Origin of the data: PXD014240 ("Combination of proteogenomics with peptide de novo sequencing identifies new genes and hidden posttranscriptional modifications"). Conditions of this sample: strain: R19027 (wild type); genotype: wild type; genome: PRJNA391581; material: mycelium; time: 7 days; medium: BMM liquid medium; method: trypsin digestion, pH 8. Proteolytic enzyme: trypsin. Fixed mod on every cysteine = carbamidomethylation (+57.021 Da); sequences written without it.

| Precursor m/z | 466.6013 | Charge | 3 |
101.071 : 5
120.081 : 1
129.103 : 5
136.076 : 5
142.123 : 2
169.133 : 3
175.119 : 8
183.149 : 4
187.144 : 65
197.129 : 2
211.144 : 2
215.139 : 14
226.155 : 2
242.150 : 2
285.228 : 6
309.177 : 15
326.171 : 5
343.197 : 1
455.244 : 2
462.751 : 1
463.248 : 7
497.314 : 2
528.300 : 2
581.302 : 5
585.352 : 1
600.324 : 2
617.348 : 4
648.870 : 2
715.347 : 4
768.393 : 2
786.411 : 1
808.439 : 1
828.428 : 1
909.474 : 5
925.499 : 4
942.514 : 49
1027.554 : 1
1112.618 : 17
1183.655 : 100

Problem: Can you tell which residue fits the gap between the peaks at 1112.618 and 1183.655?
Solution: They sit 71.037 apart, and that matches alanine (A) (residue mass 71.037).

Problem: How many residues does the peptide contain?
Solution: Residues: 13.

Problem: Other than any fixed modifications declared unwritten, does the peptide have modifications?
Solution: No, nothing to report.

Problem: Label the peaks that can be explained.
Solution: 175.119: y1+ +R | 617.348: y5+ | 309.177: y5++ | 942.514: y8+ +PLD | 528.300: y9++ +I | 1112.618: y10+ +G | 1183.655: y11+ +A | 648.870: y12++ +L | 215.139: b2+ +TL | 343.197: b4+ +AG | 600.324: y5-NH3+ | 715.347: y6-NH3+ | 828.428: y7-NH3+ | 462.751: y8-H2O++ | 463.248: y8-NH3++ | 197.129: b2-H2O+ | 187.144: a2+ | 183.149: internal IP-CO | 211.144: internal IP | 242.150: internal LAG | 326.171: internal PLD | 101.071: immonium Q

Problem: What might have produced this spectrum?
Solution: TLAGIPLDASQRR
Match confidence: 0.99

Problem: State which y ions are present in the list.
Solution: y1, y5, y8, y9, y10, y11 and y12.

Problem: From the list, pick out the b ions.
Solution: b2 and b4.

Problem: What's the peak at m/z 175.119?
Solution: The peak at m/z 175.119 comes from y1+, that is, the last residue (R), charge 1+.